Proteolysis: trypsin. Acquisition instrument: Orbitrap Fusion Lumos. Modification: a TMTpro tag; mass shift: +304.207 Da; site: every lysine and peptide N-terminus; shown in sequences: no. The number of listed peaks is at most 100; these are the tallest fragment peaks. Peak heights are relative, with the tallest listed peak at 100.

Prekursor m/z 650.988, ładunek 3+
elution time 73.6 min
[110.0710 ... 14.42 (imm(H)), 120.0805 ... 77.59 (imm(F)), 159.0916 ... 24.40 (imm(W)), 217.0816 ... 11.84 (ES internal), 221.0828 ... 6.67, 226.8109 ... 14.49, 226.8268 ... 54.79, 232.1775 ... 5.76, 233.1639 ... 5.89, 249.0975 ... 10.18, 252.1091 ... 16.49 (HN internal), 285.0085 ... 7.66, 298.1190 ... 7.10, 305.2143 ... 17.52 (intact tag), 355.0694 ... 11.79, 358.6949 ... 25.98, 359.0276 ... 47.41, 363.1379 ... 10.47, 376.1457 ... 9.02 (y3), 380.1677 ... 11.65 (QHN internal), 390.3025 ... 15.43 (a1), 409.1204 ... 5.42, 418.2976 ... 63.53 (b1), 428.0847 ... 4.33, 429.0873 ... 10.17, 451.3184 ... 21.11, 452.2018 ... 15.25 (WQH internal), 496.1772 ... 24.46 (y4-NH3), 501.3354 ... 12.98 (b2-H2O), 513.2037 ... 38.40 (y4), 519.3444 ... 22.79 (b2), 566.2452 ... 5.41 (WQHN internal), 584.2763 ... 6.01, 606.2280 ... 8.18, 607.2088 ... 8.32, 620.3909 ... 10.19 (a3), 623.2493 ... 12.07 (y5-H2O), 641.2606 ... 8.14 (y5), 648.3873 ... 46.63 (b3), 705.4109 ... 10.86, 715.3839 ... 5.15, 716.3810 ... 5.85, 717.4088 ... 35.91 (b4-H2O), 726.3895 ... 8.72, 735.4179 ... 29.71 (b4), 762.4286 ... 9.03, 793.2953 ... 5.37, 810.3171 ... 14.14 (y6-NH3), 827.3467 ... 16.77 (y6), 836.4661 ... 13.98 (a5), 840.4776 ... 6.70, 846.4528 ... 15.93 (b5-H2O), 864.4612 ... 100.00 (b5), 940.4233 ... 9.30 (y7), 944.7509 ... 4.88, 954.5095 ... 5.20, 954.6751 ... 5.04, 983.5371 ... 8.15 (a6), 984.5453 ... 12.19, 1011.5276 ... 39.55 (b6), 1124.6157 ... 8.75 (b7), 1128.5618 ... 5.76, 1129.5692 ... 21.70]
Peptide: ITESEFLWQHNQD
Estimated probability: 0.99
PTMs: only the fixed ones | Chemical formula: C81[13C]7H128N20[15N]2O28 | Theoretical neutral mass: 1949.9444 Da | Explained intensity: 66% | Backbone bonds with an ion: 10 of 12 | Observed mass: 1949.942 Da | Cleavage: one end was not made by the enzyme | Residues whose order the peaks leave open: N11-D13